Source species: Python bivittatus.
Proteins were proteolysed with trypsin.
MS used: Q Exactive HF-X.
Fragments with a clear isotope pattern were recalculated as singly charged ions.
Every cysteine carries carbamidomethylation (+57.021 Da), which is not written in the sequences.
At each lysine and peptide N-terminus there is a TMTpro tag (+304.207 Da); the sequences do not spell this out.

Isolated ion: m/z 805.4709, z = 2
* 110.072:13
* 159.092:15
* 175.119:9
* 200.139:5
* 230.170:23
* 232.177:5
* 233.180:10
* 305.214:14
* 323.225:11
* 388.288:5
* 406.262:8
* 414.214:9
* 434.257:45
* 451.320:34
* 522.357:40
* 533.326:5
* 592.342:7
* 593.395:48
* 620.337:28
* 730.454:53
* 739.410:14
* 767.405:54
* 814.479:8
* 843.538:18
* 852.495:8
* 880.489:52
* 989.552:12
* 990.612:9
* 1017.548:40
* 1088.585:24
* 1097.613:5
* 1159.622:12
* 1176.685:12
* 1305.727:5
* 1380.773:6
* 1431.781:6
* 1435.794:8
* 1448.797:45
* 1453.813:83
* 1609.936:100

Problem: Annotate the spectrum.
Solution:
m/z 451.320: y1
m/z 522.357: y2
m/z 593.395: y3
m/z 730.454: y4
m/z 843.538: y5
m/z 990.612: y6
m/z 1176.685: y7
m/z 434.257: b1
m/z 620.337: b2
m/z 767.405: b3
m/z 880.489: b4
m/z 1017.548: b5
m/z 1088.585: b6
m/z 1159.622: b7
m/z 406.262: a1
m/z 592.342: a2
m/z 739.410: a3
m/z 852.495: a4
m/z 989.552: a5
m/z 1609.936: precursor
m/z 110.072: imm H
m/z 159.092: imm W
m/z 305.214: tag ion

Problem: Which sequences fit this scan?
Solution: EWFLHAAK
ID confidence: 0.99
Lower-ranked matches: n/a

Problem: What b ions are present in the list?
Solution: b1, b2, b3, b4, b5, b6 and b7.

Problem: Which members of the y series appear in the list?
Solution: y1, y2, y3, y4, y5, y6 and y7.

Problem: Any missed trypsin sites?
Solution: Count: 0.

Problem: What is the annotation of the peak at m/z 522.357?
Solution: The peak at m/z 522.357 is y2: the last 2 residues (AK), charge 1+.